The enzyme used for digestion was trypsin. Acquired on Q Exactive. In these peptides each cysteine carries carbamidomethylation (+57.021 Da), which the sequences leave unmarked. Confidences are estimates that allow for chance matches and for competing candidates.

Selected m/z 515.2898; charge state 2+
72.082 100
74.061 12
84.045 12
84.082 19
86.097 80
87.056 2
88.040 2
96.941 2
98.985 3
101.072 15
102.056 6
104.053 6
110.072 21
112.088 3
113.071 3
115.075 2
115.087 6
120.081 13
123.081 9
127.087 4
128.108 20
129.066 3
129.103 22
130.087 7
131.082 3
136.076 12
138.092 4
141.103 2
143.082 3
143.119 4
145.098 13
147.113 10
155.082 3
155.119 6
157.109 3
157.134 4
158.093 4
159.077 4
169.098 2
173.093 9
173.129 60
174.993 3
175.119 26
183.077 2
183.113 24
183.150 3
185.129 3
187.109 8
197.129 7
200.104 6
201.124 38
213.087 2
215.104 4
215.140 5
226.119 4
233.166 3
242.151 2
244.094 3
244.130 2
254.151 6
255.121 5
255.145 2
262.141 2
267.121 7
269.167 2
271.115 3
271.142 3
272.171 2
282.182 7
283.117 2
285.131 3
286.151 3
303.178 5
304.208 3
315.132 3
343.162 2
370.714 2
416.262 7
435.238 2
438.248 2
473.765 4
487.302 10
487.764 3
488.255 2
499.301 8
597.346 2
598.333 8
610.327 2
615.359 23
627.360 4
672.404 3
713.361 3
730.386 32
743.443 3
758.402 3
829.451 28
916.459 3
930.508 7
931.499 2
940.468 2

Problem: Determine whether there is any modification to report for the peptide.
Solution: No, nothing to report.

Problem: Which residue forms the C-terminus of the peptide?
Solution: Arginine (R)

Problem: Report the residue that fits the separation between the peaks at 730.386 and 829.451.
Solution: A difference of 99.065 is observed; it matches valine (V), residue mass 99.068.

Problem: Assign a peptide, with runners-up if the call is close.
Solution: VTVDQALQR
Certainty: 99%
Not ruled out: none

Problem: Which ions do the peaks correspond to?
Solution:
72.082 Imm-V
74.061 Imm-T
84.045 Imm-Q-NH3
86.097 Imm-L/I
88.040 Imm-D
101.072 Imm-Q
112.088 Imm-R-NH3
157.109 y1-H2O
157.134 internal AL-CO
158.093 y1-NH3
173.129 a2
175.119 y1
183.113 b2-H2O
185.129 internal AL
187.109 internal VD-CO
200.104 internal QA
201.124 b2
215.104 internal VD
242.151 internal LQ
244.094 internal DQ
282.182 b3-H2O
286.151 y2-NH3
303.178 y2
315.132 internal DQA
343.162 internal VDQ
416.262 y3
487.302 y4
598.333 y5-NH3
615.359 y5
713.361 y6-NH3
730.386 y6
829.451 y7
930.508 y8